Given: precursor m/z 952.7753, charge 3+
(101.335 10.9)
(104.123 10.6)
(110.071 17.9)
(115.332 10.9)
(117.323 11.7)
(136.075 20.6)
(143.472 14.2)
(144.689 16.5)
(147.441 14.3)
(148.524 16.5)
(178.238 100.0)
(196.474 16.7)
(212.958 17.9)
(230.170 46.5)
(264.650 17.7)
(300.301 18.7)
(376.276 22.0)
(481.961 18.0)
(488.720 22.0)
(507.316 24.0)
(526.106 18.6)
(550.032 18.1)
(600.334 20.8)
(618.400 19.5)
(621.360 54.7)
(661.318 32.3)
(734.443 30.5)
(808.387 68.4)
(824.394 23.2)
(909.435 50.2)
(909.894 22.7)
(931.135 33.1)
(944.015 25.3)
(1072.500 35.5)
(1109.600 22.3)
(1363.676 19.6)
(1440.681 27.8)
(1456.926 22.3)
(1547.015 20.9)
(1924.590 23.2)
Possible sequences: {"(tmt)-AC(cam)EAFTYTGC(cam)GGNENNFINMK(tmt)": "90%"}
Elemental formula: C116[13C]8H188N30[15N]2O39S3; Calculated monoisotopic mass: 2855.3083 Da; Precursor mass error: -1.5 ppm; Bonds covered: 9 of 20; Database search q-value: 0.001; Protein: Tissue factor pathway inhibitor (TFPI2, A0ABI7WNK1); Position in protein: 179-199; Residues the ladder does not order: A1-A4, T8-E14, N15-F17
Identified fragments: 136.075 [imm(Y)]; 230.170 [intact tag]; 376.276 [y1]; 507.316 [y2]; 621.360 [y3]; 661.318 [b4]; 734.443 [y4]; 808.387 [b5]; 909.435 [b6]; 1072.500 [b7]; 1109.600 [y7]

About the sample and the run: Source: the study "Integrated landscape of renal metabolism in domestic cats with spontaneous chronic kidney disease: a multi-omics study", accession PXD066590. Organism of origin: Felis catus. Sample conditions: material: kidney medulla. The proteins had been digested by trypsin. For these measurements the instrument was Orbitrap Fusion Lumos.